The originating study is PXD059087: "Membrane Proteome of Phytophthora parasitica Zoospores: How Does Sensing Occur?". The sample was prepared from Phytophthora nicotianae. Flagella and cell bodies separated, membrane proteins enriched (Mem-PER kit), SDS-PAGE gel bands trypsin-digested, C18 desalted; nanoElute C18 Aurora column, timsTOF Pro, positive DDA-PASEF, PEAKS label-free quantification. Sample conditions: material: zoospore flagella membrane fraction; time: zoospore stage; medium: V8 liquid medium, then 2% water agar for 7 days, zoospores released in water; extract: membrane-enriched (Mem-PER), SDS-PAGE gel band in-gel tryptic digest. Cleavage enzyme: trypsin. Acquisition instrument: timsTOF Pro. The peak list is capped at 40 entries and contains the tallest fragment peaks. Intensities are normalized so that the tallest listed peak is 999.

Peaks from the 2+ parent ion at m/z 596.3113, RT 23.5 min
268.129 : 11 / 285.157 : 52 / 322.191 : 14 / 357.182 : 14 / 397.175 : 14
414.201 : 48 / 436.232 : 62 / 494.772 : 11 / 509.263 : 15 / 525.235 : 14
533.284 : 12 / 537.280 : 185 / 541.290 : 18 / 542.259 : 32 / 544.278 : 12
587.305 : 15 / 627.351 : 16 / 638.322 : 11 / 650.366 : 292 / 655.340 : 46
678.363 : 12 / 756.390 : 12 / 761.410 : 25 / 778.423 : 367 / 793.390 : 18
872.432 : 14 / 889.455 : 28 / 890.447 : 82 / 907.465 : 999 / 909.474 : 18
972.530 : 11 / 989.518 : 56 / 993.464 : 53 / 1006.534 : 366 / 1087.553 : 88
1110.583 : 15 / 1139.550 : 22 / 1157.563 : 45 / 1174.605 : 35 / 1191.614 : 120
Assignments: [(268.129, "b3-NH3"), (285.157, "b3"), (322.191, "y2"), (397.175, "b4-NH3"), (414.201, "b4"), (436.232, "y3"), (494.772, "y8-H2O++"), (525.235, "b5-NH3"), (537.280, "y4"), (542.259, "b5"), (587.305, "parent-H2O++"), (627.351, "a6"), (638.322, "b6-NH3"), (650.366, "y5"), (655.340, "b6"), (756.390, "b7"), (778.423, "y6"), (889.455, "y7-H2O"), (890.447, "y7-NH3"), (907.465, "y7"), (989.518, "y8-NH3"), (1006.534, "y8"), (1191.614, "parent")]
Candidate: NAVEQITNFR 0.99
PTMs: none; Chemical formula: C51H82N16O17; Precursor error: +3.1 ppm; Explained intensity: 87%; Bonds covered: 7 of 9; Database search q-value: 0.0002; Source protein: NADH dehydrogenase 1 alpha subcomplex subunit 5 (AM587_10011165, W2G5D4); Residues: 54-63; Organism: Phytophthora nicotianae; Observed mass: 1190.608 Da; Residues whose order the peaks leave open: N1-A2, F9-R10